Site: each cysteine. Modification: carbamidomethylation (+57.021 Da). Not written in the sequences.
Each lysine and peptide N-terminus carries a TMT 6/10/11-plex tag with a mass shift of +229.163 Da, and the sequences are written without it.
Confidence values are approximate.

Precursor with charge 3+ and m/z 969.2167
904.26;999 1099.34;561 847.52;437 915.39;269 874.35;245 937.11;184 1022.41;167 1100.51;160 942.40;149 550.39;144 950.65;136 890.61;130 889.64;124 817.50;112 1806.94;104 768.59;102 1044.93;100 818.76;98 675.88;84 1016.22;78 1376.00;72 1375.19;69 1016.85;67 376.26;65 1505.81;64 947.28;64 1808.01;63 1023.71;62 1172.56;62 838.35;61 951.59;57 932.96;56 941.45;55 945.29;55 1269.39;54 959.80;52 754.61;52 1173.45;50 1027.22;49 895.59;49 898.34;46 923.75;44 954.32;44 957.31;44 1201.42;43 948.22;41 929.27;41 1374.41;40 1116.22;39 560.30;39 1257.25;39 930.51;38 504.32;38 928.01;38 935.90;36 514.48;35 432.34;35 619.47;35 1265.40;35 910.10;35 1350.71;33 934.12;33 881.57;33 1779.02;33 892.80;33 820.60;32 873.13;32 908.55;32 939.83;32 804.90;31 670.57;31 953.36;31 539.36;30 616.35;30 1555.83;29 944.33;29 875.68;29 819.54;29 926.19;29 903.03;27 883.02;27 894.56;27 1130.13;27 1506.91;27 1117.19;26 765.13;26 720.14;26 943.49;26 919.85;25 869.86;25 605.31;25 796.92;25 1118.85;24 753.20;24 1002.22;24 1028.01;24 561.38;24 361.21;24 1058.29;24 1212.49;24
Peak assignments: 376.26 y1; 504.32 y2; 550.39 y8²⁺; 675.88 b7²⁺; 768.59 b9²⁺; 817.50 y5; 818.76 b10²⁺; 847.52 b11²⁺; 874.35 y6; 904.26 b12²⁺; 1044.93 b15²⁺; 1099.34 y8; 1100.51 y8 isotope; 1212.49 y9; 1350.71 b7; 1555.83 y13; 1806.94 b12; 1808.01 b12 isotope
Plausible peptides:
1. YYNKPLLGQTGLPQGPSEQK [99%]
PTMs: only the fixed ones | Precursor mass error: -1.2 ppm | Bonds covered: 9 of 19 | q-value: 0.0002 | Protein: Cadherin EGF LAG seven-pass G-type receptor 2 (CELSR2, Q9HCU4) | Location: 1459-1478 | Organism: Homo sapiens | Precursor neutral mass: 2904.628 Da | Residues the ladder does not order: Y1-L7, G8-Q9, P13-Q14, P16-E18

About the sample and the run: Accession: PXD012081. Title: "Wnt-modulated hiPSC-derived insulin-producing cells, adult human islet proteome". The sample was prepared from Homo sapiens. Recorded for this sample: run type: fraction series; material: hiPSC-derived pancreatic endocrine cells and adult pancreatic islets (mixed in TMT pool); extract: basic pH reversed-phase peptide fraction. Proteins were subjected to digestion with trypsin. Data were collected with CID fragmentation on Orbitrap Fusion. Fragments were measured at unit resolution, so match them within 0.5 m/z.